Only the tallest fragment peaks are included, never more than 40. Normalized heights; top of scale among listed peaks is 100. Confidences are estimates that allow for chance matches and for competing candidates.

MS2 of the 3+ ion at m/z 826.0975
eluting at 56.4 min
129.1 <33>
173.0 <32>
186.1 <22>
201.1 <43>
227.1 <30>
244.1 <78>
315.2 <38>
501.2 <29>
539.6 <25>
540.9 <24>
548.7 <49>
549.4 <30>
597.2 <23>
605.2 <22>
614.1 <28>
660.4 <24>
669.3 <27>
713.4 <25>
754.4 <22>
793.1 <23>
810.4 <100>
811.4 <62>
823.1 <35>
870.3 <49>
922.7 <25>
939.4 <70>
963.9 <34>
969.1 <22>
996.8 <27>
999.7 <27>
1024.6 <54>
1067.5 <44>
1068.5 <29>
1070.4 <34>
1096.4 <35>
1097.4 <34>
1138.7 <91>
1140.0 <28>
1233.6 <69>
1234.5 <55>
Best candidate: AEPMTSRAPEPEIQEPVLSVAPK
P(correct): 0.99
Monoisotopic mass: 2475.2679 Da
Error: +1.1 ppm
Intensity explained: 54%
Bond coverage: 11 of 22
Protein match: G-patch domain-containing protein (gpatch1.L, A0A974D322)
Residues: 771-793
Protein's organism: Xenopus laevis
Peak assignments: 129.1 is y1-H2O; 173.0 is a2; 201.1 is b2; 227.1 is y2-NH3; 244.1 is y2; 315.2 is y3; 501.2 is y5; 597.2 is y6-NH3; 614.1 is y6; 713.4 is y7; 810.4 is y8; 811.4 is y8 isotope; 939.4 is y9; 1024.6 is y19^2+; 1067.5 is y10; 1068.5 is y10 isotope; 1070.4 is b10; 1138.7 is y21^2+

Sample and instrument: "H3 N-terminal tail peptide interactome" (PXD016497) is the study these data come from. Sample species: Xenopus laevis. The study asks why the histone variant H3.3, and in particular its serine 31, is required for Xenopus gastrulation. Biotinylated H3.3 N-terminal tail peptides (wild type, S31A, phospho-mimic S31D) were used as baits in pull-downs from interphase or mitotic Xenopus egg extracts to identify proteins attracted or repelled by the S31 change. Conditions of this sample: material: egg extract; extract: biotinylated H3.3 N-terminal tail peptide pull-down, streptavidin beads. The proteins had been digested by trypsin. Precursors were fragmented using HCD; instrument: Orbitrap Fusion. MS2 resolution: low (0.5 m/z tolerance).